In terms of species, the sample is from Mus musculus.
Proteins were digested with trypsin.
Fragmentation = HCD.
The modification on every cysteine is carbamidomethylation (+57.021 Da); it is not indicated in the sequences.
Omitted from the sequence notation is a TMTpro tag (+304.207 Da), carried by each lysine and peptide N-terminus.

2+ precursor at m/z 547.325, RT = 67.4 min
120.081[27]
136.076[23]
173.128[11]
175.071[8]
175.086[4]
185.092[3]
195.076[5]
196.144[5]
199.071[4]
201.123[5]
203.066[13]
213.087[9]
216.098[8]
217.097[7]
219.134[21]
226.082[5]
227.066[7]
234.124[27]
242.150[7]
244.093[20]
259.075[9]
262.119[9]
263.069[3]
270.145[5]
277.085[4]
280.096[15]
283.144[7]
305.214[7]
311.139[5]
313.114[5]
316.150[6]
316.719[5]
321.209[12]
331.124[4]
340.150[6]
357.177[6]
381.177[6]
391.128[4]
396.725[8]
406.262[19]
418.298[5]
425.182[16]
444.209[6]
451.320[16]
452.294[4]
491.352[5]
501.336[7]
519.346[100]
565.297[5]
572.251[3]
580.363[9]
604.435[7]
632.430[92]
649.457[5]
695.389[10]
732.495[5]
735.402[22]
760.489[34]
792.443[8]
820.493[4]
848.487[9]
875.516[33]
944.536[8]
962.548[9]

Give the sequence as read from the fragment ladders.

Precursor m/z 547.325, charge 2+, neutral mass 1092.635 Da.

b ladder, read from the N-terminal end, beginning with a proton (1.007):
b1 418.298: +417.291 = L/I with the terminal +304.21
b2 519.346: +101.048 = T
b3 632.430: +113.084 = L/I
b4 760.489: +128.059 = Q
b5 875.516: +115.027 = D
b6 962.548: +87.032 = S
What is left from the last b ion to MH+ less water: 113.08 = L/I

Matched to LTLQDSL, 1092.635 Da calc. These steps cannot tell L from I.

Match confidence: almost certain
Ion assignments: [(519.346, "b2"), (632.430, "b3"), (760.489, "b4"), (875.516, "b5"), (219.134, "y2"), (244.093, "int(QD)"), (203.066, "int(DS)"), (962.548, "b6"), (216.098, "int(QD-CO)"), (175.071, "int(DS-CO)"), (944.536, "b6-H2O"), (604.435, "a3"), (305.214, "tag ion"), (242.150, "int(LQ)"), (501.336, "b2-H2O"), (444.209, "y4-H2O"), (316.150, "y3-H2O"), (357.177, "int(LQD)"), (418.298, "b1"), (732.495, "a4"), (313.114, "int(QDS-H2O)"), (491.352, "a2"), (201.123, "y2-H2O"), (331.124, "int(QDS)")]